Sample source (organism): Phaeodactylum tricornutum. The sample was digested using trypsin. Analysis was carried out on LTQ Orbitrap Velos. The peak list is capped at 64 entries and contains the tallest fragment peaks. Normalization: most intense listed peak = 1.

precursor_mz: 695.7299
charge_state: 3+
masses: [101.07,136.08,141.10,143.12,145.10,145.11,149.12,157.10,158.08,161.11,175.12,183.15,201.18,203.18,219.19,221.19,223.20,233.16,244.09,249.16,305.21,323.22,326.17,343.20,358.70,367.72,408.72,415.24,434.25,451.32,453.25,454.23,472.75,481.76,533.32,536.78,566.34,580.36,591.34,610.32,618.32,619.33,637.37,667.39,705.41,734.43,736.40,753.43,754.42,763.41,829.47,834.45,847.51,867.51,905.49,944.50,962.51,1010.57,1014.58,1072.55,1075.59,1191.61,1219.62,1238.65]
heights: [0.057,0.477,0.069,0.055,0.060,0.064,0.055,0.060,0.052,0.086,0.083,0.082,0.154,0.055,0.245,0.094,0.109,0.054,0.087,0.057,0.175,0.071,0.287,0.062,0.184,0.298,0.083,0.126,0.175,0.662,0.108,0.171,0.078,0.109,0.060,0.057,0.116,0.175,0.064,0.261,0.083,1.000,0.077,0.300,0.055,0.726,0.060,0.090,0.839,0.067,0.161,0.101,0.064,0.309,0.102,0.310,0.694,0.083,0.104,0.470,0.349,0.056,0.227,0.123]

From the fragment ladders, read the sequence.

Precursor record: m/z 695.7299 | charge 3+ | neutral mass 2084.168 Da.

Here is the y series, read from the C-terminus and starting from water plus a proton (19.018):
y1 451.32: +432.30 = K(+304.21)
y2 566.34: +115.02 = D
y3 637.37: +71.03 = A
y4 734.43: +97.06 = P
y5 847.51: +113.08 = L/I
y6 1010.57: +163.06 = Y
From the last y ion to the intact peptide (MH+): 1074.61 = a stretch of undetermined residues

From a start of one proton (1.007), the b ions read from the N-terminal end:
b1 434.25: +433.24 = E with the terminal +304.21
b2 533.32: +99.07 = V
b4 763.41: +230.09 = a gap (could be E + T, or M + V, in either order)
b5 834.45: +71.04 = A
b6 905.49: +71.04 = A
b7 962.51: +57.02 = G
b8 1075.59: +113.08 = L/I
b9 1238.65: +163.06 = Y

Partial sequence: (itraq8)-EV[230.09 Da]AAGLYLPADK(itraq8). I and L are not distinguished.

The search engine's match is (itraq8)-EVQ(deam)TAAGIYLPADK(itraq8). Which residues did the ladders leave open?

Q(deam)T weighs 230.090, for the gap of 230.09.
Total: 2084.161 Da calculated, 2084.168 Da from the precursor.

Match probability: 95%
Annotated peaks:
m/z 136.08: imm. Y
m/z 305.21: tag ion
m/z 367.72: y4^2
m/z 434.25: b1
m/z 451.32: y1
m/z 533.32: b2
m/z 566.34: y2
m/z 637.37: y3
m/z 734.43: y4
m/z 763.41: b4
m/z 834.45: b5
m/z 847.51: y5
m/z 905.49: b6
m/z 944.50: b7-H2O
m/z 962.51: b7
m/z 1010.57: y6
m/z 1075.59: b8
m/z 1238.65: b9